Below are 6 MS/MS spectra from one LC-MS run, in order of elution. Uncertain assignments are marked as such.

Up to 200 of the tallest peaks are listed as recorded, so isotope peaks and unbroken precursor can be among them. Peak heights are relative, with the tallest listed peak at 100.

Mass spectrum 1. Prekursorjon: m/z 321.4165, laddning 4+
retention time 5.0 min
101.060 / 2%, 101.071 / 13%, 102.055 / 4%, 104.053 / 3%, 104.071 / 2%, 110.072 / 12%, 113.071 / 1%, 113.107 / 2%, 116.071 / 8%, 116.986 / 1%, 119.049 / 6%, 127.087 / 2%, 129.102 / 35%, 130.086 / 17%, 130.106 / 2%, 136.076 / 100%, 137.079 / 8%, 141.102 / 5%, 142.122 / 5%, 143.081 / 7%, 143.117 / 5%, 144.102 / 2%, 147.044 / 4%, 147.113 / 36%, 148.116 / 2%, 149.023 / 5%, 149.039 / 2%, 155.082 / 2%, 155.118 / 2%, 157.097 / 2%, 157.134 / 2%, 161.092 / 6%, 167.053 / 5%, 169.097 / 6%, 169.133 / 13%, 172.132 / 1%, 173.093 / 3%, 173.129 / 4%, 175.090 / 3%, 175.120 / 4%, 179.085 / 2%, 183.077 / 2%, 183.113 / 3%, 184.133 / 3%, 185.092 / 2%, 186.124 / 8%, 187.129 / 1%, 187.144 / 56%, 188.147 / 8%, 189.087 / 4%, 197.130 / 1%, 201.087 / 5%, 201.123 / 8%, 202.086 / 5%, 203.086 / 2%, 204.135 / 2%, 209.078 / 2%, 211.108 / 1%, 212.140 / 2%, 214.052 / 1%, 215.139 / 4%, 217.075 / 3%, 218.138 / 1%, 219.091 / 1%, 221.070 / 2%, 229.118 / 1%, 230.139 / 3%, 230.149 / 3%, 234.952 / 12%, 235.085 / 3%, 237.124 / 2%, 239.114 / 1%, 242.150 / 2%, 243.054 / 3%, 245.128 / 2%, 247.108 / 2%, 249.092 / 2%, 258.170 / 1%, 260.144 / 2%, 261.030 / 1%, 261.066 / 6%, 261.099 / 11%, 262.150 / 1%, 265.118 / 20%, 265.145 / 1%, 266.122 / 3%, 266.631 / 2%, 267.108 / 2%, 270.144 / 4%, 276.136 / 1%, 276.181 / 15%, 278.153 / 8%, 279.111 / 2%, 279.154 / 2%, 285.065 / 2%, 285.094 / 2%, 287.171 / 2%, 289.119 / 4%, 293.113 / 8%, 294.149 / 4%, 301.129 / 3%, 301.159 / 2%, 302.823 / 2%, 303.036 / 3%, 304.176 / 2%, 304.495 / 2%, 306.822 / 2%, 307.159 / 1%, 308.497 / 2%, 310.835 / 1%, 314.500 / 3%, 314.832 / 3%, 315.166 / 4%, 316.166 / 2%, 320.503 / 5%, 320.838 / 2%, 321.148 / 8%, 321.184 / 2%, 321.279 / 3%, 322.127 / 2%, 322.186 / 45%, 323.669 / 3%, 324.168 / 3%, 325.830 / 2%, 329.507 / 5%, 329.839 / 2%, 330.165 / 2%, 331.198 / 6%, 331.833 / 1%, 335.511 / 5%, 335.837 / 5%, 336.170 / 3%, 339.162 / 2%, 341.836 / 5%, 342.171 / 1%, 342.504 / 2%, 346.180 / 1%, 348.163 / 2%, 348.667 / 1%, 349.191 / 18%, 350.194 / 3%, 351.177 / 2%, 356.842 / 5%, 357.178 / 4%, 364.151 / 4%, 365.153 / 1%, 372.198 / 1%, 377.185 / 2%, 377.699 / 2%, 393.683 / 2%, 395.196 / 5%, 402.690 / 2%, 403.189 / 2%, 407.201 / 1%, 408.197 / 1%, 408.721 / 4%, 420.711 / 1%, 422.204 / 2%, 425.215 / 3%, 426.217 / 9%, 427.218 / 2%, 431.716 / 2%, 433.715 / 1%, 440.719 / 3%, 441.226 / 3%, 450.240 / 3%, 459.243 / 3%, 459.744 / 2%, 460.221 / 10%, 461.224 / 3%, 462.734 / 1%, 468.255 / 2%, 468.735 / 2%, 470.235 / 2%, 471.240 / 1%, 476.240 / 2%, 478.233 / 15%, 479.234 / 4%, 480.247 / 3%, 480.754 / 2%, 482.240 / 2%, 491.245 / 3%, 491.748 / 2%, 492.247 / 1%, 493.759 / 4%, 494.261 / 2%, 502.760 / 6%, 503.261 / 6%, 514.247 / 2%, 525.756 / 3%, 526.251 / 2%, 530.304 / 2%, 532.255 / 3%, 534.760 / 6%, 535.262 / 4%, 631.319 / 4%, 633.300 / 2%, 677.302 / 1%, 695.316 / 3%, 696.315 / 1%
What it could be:
#1 TISTK(+57.02)YHTM(+15.99)K [90%]
Explained intensity: 40%
Bonds covered: 8 of 9
Peak labels: Y immonium at 136.076 | a2 at 187.144 | y1 at 147.113 | y1-H2O at 129.102 | y1-NH3 at 130.086 | H immonium at 110.072 | Y immonium M+1 at 137.079 | a2 M+1 at 188.147 | y8-CH4SO²⁺ at 502.760 | y8²⁺ at 534.760 | y3-CH4SO at 331.198 | y8-CH4SO²⁺ M+1 at 503.261 | y3 at 395.196 | y8³⁺ at 356.842 | y2 at 294.149 | b2 at 215.139 | y8³⁺ M+1 at 357.178 | y8²⁺ M+1 at 535.262 | y5-CH4SO at 631.319 | y6-CH4SO²⁺ at 408.721 | y7-CH4SO²⁺ at 459.243 | M immonium at 104.053 | y6²⁺ at 440.719 | y5 at 695.316 | y8-H2O²⁺ at 525.756 | y7²⁺ at 491.245 | y4 at 532.255 | y2-CH4SO at 230.149 | y7-CH4SO²⁺ M+1 at 459.744 | y5-CH4SO²⁺ at 316.166 | y5²⁺ at 348.163 | y4²⁺ at 266.631 | y4-CH4SO at 468.255 | y1-H2O M+1 at 130.106 | y7²⁺ M+1 at 491.748 | y4-H2O at 514.247 | y8-NH3²⁺ at 526.251 | y1 M+1 at 148.116 | y3-H2O at 377.185 | y6-H2O²⁺ at 431.716 | y7-H2O²⁺ at 482.240 | y5²⁺ M+1 at 348.667 | y5 M+1 at 696.315 | b2-H2O at 197.130 | y5-H2O at 677.302 | y2-H2O at 276.136 | y7²⁺ M+2 at 492.247

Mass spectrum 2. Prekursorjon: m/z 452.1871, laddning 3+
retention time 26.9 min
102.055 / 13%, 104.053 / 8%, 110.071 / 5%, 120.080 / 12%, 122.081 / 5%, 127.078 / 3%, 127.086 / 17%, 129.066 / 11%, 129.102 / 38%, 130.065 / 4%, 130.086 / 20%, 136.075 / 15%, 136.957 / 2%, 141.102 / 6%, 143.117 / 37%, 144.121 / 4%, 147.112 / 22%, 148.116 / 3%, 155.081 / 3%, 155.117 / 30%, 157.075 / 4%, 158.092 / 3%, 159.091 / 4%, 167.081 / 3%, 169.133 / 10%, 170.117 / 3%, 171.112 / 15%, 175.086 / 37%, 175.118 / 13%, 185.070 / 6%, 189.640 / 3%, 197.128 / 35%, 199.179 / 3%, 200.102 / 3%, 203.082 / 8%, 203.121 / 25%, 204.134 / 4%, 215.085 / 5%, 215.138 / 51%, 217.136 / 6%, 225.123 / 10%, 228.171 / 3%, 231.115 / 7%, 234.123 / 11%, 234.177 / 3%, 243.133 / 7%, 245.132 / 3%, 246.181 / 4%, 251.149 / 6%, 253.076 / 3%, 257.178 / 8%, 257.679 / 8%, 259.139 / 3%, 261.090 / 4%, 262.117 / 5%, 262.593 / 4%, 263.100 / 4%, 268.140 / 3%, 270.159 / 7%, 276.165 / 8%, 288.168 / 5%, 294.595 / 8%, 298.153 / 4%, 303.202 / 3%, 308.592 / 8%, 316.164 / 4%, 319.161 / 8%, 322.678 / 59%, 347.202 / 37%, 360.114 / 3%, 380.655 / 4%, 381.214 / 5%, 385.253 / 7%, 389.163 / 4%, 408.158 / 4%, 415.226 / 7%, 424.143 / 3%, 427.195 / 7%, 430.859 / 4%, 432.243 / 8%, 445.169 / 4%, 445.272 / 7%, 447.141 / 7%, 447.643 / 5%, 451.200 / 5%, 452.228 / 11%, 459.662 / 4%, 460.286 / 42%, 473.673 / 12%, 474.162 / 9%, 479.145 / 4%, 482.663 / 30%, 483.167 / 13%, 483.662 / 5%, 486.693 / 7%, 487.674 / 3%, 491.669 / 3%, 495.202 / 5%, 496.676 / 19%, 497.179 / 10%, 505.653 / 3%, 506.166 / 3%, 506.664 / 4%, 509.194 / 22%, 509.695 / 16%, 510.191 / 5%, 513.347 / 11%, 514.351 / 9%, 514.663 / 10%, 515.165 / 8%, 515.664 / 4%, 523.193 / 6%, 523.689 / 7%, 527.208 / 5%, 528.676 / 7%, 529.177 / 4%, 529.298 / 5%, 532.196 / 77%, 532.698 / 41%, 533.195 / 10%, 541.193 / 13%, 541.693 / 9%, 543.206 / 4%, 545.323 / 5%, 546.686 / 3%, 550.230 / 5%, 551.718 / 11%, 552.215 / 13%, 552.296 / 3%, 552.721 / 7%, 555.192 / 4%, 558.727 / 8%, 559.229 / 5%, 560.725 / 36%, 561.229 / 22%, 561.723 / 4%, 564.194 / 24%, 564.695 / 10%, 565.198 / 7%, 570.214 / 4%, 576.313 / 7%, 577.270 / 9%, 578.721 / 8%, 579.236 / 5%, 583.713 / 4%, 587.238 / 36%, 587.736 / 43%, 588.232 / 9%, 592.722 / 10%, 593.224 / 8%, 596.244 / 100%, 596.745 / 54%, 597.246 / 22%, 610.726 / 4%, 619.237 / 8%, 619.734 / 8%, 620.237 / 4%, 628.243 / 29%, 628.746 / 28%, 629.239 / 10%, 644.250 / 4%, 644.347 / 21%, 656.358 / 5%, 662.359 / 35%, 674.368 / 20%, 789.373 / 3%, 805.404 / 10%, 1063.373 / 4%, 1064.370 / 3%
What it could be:
#1 VAMM(+15.99)EYMAQVK + a calcium ion in place of two protons (+37.947 Da) (site open) [25%]
#2 VAM(+15.99)MEYMAQVK + a calcium ion in place of two protons (+37.947 Da) (site open) [10%]
#3 none of these [65%]
The doubt is over which residue is modified.
Peak labels for the first candidate: y10-CH4SO²⁺ at 596.244 | y10-CH4SO²⁺ M+1 at 596.745 | y1-H2O at 129.102 | a2 at 143.117 | y9-CH4SO²⁺ at 560.725 | y10²⁺ at 628.243 | y10²⁺ M+1 at 628.746 | y1 at 147.112 | y9-CH4SO²⁺ M+1 at 561.229 | y10-CH4SO²⁺ M+2 at 597.246 | y1-NH3 at 130.086 | b2 at 171.112 | Y immonium at 136.075 | y9²⁺ at 592.722 | y10-NH3²⁺ at 619.734 | y9²⁺ M+1 at 593.224 | M immonium at 104.053 | y10-H2O²⁺ at 619.237 | y5 at 576.313 | y4 at 445.272 | y8-CH4SO²⁺ at 495.202 | y8²⁺ at 527.208 | y9-H2O²⁺ at 583.713 | y2 at 246.181 | y10-NH3²⁺ M+1 at 620.237 | y7-NH3²⁺ at 445.169 | a2 M+1 at 144.121 | y1 M+1 at 148.116 | y2-H2O at 228.171

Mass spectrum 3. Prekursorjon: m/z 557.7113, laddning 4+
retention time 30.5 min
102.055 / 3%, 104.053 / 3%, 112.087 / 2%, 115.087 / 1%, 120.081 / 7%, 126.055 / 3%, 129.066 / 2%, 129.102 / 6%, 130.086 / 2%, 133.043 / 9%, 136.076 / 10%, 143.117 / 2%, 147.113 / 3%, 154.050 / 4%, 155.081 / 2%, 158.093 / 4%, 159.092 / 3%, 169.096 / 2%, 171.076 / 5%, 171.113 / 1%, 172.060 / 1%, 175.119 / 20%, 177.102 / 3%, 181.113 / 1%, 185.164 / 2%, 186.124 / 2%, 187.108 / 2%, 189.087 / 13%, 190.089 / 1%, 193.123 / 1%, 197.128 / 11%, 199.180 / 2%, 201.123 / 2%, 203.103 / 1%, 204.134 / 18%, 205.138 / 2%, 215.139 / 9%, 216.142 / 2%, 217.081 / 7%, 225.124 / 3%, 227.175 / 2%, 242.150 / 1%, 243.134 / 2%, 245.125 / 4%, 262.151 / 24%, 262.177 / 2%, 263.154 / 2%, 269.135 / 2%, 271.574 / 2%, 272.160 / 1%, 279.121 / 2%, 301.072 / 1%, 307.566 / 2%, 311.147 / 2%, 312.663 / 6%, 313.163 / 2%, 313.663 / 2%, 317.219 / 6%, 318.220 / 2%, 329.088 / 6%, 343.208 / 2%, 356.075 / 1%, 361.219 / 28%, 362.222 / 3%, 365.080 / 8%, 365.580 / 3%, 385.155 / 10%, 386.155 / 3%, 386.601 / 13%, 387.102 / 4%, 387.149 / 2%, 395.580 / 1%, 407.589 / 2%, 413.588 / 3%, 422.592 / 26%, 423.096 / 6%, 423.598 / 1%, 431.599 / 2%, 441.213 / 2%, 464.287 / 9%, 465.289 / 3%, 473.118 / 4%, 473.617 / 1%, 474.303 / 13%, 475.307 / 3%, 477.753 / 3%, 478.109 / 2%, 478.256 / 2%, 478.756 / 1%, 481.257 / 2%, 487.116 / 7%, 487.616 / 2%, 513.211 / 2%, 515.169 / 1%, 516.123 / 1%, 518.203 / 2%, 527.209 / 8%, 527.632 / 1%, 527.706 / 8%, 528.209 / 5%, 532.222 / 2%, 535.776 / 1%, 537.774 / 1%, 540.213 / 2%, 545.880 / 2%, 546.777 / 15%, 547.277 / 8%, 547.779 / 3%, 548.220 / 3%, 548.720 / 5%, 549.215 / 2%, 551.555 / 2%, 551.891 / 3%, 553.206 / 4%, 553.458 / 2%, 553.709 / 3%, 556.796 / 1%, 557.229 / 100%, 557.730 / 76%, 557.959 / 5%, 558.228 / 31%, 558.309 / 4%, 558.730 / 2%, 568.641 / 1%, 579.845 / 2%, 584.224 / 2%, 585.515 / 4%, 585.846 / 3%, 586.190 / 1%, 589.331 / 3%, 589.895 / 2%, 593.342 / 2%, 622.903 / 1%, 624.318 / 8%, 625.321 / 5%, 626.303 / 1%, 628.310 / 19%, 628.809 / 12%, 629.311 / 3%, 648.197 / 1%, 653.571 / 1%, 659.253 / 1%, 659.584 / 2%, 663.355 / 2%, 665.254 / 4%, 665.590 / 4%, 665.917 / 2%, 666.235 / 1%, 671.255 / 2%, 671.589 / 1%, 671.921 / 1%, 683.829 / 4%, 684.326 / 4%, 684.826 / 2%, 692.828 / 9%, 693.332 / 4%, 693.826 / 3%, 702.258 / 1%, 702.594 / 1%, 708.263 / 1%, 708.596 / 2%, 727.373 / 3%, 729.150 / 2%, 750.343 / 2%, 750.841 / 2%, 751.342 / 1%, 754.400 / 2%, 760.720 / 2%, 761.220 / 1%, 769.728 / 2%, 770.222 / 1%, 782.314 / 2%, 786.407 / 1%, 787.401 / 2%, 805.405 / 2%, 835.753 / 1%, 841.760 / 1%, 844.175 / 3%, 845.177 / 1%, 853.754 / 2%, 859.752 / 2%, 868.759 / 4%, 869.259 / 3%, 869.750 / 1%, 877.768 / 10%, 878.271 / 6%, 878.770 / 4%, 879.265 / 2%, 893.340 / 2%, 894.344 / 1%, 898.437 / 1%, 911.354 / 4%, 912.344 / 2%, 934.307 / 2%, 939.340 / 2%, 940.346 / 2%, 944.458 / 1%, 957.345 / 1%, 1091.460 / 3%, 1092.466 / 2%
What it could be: unidentified

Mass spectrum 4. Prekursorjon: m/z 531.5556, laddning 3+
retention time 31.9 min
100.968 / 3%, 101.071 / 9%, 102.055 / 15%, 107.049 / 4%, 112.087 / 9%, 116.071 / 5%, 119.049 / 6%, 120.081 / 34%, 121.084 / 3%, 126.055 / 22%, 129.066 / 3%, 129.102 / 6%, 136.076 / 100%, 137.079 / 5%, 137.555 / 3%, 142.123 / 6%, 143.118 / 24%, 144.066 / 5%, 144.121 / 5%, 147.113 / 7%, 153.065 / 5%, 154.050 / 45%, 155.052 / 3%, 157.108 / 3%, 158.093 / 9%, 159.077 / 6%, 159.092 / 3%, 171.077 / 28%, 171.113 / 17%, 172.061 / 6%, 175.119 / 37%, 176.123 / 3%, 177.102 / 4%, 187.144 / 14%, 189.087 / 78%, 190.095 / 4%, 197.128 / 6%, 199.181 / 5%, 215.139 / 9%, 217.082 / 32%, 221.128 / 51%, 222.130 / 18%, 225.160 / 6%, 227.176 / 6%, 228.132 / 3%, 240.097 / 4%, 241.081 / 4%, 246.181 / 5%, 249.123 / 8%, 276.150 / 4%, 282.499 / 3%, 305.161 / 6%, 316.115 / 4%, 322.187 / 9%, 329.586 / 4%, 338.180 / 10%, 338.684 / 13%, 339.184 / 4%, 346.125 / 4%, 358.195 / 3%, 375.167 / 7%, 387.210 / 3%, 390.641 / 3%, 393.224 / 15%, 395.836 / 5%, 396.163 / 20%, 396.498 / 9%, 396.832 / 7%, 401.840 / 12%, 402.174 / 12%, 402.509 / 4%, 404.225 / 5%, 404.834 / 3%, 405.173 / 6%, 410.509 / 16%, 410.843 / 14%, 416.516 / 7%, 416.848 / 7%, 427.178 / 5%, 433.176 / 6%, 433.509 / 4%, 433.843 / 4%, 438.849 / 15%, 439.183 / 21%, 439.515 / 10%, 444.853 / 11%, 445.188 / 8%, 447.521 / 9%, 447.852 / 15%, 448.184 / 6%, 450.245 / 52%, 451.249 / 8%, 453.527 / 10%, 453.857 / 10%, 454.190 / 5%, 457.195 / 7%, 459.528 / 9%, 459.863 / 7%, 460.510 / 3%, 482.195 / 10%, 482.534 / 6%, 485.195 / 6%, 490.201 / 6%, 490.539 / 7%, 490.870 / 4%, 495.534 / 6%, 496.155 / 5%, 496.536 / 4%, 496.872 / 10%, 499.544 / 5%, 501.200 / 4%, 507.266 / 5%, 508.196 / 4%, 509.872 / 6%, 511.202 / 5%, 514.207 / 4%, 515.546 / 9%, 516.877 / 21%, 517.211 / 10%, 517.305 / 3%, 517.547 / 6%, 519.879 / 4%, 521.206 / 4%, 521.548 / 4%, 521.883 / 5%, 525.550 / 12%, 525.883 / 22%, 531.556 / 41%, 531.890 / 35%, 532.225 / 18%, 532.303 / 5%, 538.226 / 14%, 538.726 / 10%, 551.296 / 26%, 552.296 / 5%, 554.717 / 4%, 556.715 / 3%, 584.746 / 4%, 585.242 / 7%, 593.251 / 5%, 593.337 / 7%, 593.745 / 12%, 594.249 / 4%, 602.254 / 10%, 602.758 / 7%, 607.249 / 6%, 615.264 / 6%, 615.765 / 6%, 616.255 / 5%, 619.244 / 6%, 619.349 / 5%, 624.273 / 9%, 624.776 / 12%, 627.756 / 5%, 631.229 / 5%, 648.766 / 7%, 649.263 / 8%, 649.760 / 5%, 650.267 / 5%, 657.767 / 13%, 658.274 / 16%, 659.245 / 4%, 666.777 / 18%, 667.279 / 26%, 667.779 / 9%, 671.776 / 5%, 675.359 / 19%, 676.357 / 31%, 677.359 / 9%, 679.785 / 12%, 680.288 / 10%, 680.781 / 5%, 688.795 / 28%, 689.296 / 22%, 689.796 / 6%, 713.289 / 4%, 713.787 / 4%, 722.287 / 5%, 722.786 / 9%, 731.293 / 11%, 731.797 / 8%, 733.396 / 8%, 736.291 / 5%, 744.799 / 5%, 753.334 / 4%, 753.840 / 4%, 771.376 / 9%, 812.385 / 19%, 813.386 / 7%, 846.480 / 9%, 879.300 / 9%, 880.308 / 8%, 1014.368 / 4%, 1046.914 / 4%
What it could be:
#1 SEEQYYGYTGAFR + a sodium ion in place of a proton (+21.982 Da) (site open) [90%]
Peak labels: Y immonium at 136.076 | a2 at 189.087 | y4 at 450.245 | parent³⁺ at 531.556 | y1 at 175.119 | parent³⁺ M+1 at 531.890 | F immonium at 120.081 | b2 at 217.082 | y11²⁺ at 688.795 | y5 at 551.296 | y11²⁺ M+1 at 689.296 | parent-NH3³⁺ at 525.883 | parent³⁺ M+2 at 532.225 | E immonium at 102.055 | y3 at 393.224 | y11-H2O²⁺ at 679.785 | parent-H2O³⁺ at 525.550 | y11-H2O²⁺ M+1 at 680.288 | y1-NH3 at 158.093 | R-NH3 immonium at 112.087 | b7 at 879.300 | y2 at 322.187 | Q immonium at 101.071 | y7 at 771.376 | b7 M+1 at 880.308 | y4 M+1 at 451.249 | y11²⁺ M+2 at 689.796 | y2-NH3 at 305.161 | b4 at 496.155 | y5 M+1 at 552.296 | y12-NH3²⁺ at 744.799 | Y immonium M+1 at 137.079 | y5²⁺ at 276.150 | y1-H2O at 157.108 | F immonium M+1 at 121.084 | y1 M+1 at 176.123

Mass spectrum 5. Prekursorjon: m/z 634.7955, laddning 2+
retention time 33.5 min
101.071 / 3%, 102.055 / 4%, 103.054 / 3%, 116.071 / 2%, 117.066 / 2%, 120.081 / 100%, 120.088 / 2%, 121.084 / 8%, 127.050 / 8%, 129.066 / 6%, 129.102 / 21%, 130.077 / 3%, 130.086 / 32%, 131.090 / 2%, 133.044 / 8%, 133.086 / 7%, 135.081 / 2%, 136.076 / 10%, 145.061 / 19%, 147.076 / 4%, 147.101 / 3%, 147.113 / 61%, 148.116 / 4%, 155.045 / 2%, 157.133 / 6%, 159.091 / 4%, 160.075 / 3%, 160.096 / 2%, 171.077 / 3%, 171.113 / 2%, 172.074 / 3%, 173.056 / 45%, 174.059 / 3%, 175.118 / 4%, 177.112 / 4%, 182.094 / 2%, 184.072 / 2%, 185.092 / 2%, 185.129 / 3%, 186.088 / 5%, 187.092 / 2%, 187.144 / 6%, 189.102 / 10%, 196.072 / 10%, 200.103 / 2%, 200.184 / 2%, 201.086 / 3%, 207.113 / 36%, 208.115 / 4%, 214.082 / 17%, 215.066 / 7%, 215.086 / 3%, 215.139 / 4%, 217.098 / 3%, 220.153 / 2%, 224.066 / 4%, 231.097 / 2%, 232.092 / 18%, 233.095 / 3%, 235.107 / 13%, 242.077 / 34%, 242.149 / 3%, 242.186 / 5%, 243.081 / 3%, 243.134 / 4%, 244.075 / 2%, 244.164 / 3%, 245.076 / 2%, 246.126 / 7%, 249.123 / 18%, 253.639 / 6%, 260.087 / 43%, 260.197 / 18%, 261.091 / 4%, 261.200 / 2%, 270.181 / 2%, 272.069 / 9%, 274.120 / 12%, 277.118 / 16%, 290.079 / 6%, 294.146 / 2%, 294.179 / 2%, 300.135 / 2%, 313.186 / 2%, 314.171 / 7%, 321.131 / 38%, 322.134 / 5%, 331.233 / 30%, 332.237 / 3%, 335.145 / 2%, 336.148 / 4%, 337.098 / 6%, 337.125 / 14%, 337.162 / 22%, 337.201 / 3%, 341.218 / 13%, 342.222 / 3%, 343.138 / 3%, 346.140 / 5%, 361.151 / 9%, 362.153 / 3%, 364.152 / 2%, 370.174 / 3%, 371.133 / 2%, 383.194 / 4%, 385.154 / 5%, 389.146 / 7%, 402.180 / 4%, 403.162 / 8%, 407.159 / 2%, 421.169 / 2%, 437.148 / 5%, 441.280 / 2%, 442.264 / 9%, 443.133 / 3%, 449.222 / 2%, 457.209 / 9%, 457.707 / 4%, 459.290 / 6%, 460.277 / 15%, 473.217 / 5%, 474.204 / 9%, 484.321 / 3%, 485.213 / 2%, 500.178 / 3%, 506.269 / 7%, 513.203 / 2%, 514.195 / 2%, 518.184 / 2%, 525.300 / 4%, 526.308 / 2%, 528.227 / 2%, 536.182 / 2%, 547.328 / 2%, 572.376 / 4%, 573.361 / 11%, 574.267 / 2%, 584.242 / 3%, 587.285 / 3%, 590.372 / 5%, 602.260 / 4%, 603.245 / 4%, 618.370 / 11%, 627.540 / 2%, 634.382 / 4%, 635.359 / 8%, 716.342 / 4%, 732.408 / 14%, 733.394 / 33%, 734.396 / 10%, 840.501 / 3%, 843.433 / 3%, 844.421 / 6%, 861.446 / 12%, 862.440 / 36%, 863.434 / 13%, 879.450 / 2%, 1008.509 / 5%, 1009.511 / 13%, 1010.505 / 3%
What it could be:
#1 DGSFEC(+57.02)IQ(+0.98)AIK [98%]
Explained intensity: 62%
Bonds covered: 9 of 10
Peak labels: F immonium at 120.081 | y1 at 147.113 | b2 at 173.056 | b3 at 260.087 | y7 at 862.440 | internal-SF-CO at 207.113 | b3-H2O at 242.077 | y6 at 733.394 | y1-NH3 at 130.086 | y3 at 331.233 | y1-H2O at 129.102 | a2 at 145.061 | internal-FE-CO at 249.123 | a3 at 232.092 | y2 at 260.197 | internal-FE at 277.118 | y4 at 460.277 | internal-SF at 235.107 | y8 at 1009.511 | internal-C(+57.02)I at 274.120 | y5 at 573.361 | y6 M+1 at 734.396 | internal-EC(+57.02)-H2O at 272.069 | y4-H2O at 442.264 | internal-C(+57.02)IQ(+0.98)A at 474.204 | C(cam) immonium at 133.044 | internal-EC(+57.02)I at 403.162 | F immonium M+1 at 121.084 | internal-C(+57.02)I-CO at 246.126 | b4-H2O at 389.146 | internal-IQ(+0.98)A at 314.171 | y7-H2O at 844.421 | internal-EC(+57.02) at 290.079 | internal-AI-CO at 157.133 | internal-SFE-H2O at 346.140 | internal-EC(+57.02)I-H2O at 385.154 | y2-H2O at 242.186 | internal-FEC(+57.02) at 437.148 | y1 M+1 at 148.116 | internal-IQ(+0.98) at 243.134 | b3 M+1 at 261.091 | E immonium at 102.055 | internal-IQ(+0.98)-CO at 215.139 | internal-SF-CO M+1 at 208.115 | y3 M+1 at 332.237 | internal-SF-H2O at 217.098 | b3-H2O M+1 at 243.081 | internal-Q(+0.98)A at 201.086 | internal-AI at 185.129 | a3 M+1 at 233.095 | b2 M+1 at 174.059 | b5-H2O at 518.184 | y1-NH3 M+1 at 131.090 | b2-H2O at 155.045 | b4 at 407.159 | internal-GSFE at 421.169 | internal-SFE at 364.152 | y2 M+1 at 261.200

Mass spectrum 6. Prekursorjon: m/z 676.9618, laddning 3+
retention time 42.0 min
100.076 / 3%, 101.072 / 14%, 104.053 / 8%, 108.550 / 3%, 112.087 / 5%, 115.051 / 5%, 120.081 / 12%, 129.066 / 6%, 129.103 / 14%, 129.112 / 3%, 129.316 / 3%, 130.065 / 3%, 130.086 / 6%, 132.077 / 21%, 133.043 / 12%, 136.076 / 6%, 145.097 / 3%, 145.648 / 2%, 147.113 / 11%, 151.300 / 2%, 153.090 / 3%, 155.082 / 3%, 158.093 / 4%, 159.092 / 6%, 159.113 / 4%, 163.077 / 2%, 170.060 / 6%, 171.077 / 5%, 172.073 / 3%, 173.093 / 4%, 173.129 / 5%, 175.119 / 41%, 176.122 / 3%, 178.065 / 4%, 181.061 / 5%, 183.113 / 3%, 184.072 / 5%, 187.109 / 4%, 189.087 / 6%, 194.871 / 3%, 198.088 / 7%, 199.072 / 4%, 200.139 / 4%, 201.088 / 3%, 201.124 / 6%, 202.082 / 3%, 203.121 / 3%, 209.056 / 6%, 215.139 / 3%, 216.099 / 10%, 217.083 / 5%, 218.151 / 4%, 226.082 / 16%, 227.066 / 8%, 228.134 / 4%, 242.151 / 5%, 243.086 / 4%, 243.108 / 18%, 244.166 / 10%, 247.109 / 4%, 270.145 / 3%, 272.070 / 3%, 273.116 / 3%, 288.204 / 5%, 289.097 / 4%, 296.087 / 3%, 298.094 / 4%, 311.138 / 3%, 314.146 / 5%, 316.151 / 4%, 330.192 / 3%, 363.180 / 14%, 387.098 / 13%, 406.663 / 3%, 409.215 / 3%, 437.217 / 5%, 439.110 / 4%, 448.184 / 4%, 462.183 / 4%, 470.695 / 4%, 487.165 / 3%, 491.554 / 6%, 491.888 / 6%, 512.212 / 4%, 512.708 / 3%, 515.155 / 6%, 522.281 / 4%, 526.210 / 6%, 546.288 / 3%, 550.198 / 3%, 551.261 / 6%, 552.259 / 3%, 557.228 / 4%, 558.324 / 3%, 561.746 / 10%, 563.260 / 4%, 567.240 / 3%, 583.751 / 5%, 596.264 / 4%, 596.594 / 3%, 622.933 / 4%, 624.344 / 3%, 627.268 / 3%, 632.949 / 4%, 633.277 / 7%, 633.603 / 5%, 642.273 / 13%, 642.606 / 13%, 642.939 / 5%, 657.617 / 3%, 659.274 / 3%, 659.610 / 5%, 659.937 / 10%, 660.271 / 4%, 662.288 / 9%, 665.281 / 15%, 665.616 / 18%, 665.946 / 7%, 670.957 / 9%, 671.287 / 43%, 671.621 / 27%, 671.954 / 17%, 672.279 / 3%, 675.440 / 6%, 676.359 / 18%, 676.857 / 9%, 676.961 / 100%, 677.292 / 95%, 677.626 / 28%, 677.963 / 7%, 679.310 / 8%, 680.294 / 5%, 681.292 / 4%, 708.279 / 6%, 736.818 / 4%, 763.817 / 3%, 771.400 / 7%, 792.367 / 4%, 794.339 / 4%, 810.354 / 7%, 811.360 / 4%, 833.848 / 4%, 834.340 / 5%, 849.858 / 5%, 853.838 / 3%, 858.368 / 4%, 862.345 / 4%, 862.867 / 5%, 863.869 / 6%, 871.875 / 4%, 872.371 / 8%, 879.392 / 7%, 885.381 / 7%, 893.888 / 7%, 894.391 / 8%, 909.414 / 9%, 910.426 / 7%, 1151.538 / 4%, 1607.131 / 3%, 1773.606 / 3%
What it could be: none found

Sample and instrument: The sample under study is from Salmo salar. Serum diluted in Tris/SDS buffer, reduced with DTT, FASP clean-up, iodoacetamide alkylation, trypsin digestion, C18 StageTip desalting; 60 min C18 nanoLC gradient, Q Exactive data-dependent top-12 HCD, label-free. Experimental condition: material: blood serum. Cleavage enzyme: trypsin. Fragmentation by HCD; spectra measured on Q Exactive.